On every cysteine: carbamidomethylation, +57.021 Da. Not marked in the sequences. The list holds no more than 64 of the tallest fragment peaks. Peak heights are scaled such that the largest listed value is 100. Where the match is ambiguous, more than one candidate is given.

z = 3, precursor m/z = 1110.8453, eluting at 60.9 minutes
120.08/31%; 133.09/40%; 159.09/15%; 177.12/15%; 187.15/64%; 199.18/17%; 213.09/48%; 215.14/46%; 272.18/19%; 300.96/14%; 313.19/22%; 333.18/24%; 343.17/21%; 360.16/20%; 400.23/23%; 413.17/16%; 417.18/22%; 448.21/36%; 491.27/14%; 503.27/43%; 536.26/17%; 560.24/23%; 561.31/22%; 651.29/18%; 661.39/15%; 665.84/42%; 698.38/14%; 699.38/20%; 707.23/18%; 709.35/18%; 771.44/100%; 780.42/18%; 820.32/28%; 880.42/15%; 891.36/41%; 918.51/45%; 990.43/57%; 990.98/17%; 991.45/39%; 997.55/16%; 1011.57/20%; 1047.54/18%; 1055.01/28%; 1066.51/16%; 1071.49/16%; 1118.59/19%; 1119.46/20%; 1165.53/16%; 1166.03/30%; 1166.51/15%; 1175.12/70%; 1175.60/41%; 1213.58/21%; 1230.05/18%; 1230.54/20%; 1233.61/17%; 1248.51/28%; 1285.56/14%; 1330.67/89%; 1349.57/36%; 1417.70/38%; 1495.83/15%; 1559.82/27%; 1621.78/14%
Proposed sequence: TILN(+0.98)DWQEGMSEGNGWNALFWNNHDQPR [less likely, 35%] / TILNDWQEGMSEGNGWNALFWNNHDQPR picked at isotope +1 [less likely, 15%]
Neutral mass: 3329.514 Da
Fragment ions (best match): y2 at 272.18; y3 at 400.23; y7 at 880.42; y8 at 1066.51; y9 at 1213.58; y18²⁺ at 1071.49; y20²⁺ at 1165.53; y21²⁺ at 1230.05; b2 at 215.14; y22-NH3²⁺ at 1285.56; a2 at 187.15; immonium F at 120.08; immonium W at 159.09; y20²⁺ M+1 at 1166.03

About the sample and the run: Sample details: material: bacterial cells; medium: meat simulation medium; time: exponential growth phase. Proteolytic enzyme: trypsin. MS instrument: Q Exactive HF-X | fragmentation: HCD.